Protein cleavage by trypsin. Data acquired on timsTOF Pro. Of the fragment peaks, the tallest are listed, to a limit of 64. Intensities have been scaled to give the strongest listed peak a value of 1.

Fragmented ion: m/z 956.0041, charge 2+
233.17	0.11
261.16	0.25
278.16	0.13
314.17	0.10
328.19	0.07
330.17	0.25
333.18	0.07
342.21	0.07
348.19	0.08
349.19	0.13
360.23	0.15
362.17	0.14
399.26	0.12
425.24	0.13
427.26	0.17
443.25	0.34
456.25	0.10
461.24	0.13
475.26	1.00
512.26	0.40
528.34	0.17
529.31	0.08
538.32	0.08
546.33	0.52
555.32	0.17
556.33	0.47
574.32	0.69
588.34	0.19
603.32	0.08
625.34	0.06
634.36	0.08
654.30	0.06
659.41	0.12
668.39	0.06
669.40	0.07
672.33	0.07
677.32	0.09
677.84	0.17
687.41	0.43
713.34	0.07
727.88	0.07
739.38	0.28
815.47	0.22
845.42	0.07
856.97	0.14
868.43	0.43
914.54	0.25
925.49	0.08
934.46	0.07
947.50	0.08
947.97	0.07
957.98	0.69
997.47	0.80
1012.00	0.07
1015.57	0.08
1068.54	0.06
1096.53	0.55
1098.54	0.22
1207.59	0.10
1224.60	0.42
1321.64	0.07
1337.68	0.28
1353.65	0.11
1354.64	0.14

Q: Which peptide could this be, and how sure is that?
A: FLVDVIQVEENIYAMK
Conf.: 0.99

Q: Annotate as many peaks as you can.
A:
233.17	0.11 [a_2]
261.16	0.25 [b_2]
278.16	0.13 [y_2]
314.17	0.10 [int(VDV)]
328.19	0.07 [int(LVD)]
330.17	0.25 [unknown]
333.18	0.07 [unknown]
342.21	0.07 [unknown]
348.19	0.08 [int(IYA)]
349.19	0.13 [y_3]
360.23	0.15 [b_3]
362.17	0.14 [unknown]
399.26	0.12 [unknown]
425.24	0.13 [unknown]
427.26	0.17 [int(LVDV)]
443.25	0.34 [unknown]
456.25	0.10 [int(DVIQ)]
461.24	0.13 [unknown]
475.26	1.00 [b_4]
512.26	0.40 [y_4]
528.34	0.17 [unknown]
529.31	0.08 [unknown]
538.32	0.08 [unknown]
546.33	0.52 [a_5]
555.32	0.17 [unknown]
556.33	0.47 [unknown]
574.32	0.69 [b_5]
588.34	0.19 [unknown]
603.32	0.08 [unknown]
625.34	0.06 [y_5]
634.36	0.08 [unknown]
654.30	0.06 [unknown]
659.41	0.12 [a_6]
668.39	0.06 [unknown]
669.40	0.07 [b_6-H2O]
672.33	0.07 [unknown]
677.32	0.09 [unknown]
677.84	0.17 [unknown]
687.41	0.43 [b_6]
713.34	0.07 [unknown]
727.88	0.07 [unknown]
739.38	0.28 [y_6]
815.47	0.22 [b_7]
845.42	0.07 [unknown]
856.97	0.14 [unknown]
868.43	0.43 [y_7]
914.54	0.25 [b_8]
925.49	0.08 [unknown]
934.46	0.07 [unknown]
947.50	0.08 [precursor-NH3++]
947.97	0.07 [unknown]
957.98	0.69 [unknown]
997.47	0.80 [y_8]
1012.00	0.07 [unknown]
1015.57	0.08 [unknown]
1068.54	0.06 [unknown]
1096.53	0.55 [y_9]
1098.54	0.22 [unknown]
1207.59	0.10 [y_10-NH3]
1224.60	0.42 [y_10]
1321.64	0.07 [unknown]
1337.68	0.28 [y_11]
1353.65	0.11 [unknown]
1354.64	0.14 [unknown]

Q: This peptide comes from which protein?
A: Bardet-Biedl syndrome 1 (EDS130_LOCUS12303, A0A814D793, Adineta ricciae), residues 385 to 400 (not unique: other genes encoding it, 9).

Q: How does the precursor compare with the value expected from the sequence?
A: Against the calculated m/z of 956.0002, the error is +4.0 ppm.

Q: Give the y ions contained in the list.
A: y2, y3, y4, y5, y6, y7, y8, y9, y10 and y11.